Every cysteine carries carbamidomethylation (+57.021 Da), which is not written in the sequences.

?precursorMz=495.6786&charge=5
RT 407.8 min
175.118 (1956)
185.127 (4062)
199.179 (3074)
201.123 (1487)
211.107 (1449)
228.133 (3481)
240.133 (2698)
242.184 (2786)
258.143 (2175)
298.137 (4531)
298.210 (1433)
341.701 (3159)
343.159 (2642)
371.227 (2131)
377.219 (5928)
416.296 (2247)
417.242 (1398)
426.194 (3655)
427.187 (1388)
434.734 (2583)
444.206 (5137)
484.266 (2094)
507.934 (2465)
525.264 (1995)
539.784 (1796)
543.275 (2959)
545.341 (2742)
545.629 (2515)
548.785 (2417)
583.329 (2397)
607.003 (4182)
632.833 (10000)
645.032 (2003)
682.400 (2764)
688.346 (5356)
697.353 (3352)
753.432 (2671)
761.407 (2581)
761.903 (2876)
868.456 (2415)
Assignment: VQDTVLALLKEPAEVDAHELRK
Reliability: 0.99
Modified residues: none | Monoisotopic mass: 2473.3540 Da | Bond coverage: 17 of 21 | From protein: Annexin (TRIADDRAFT_38333, B3S9E5)
Fragment annotation: 185.127 is internal LA, 201.123 is internal TV, 211.107 is b2-NH3+, 228.133 is b2+, 240.133 is internal KE-H2O, 242.184 is internal LK, 258.143 is internal KE, 298.137 is internal EPA, 298.210 is internal LAL, 341.701 is y5++, 343.159 is b3+, 371.227 is internal LKE, 377.219 is y6++, 416.296 is y3+, 426.194 is b4-H2O+, 434.734 is y7++, 444.206 is b4+, 484.266 is y8++, 507.934 is y13+++, 525.264 is b5-H2O+, 539.784 is y9-H2O++, 543.275 is b5+, 545.341 is y4+, 545.629 is y14+++, 548.785 is y9++, 583.329 is y15+++, 607.003 is y16+++, 632.833 is y11++, 682.400 is y5+, 688.346 is y12-H2O++, 697.353 is y12++, 753.432 is y6+, 761.407 is y13++, 761.903 is y13++ isotope, 868.456 is y7+

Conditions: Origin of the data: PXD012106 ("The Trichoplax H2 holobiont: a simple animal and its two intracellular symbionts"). In terms of species, the sample is from Trichoplax sp. H2. Experimental condition: material: whole animals. Proteins were subjected to digestion with trypsin. Data were collected with HCD fragmentation on Q Exactive.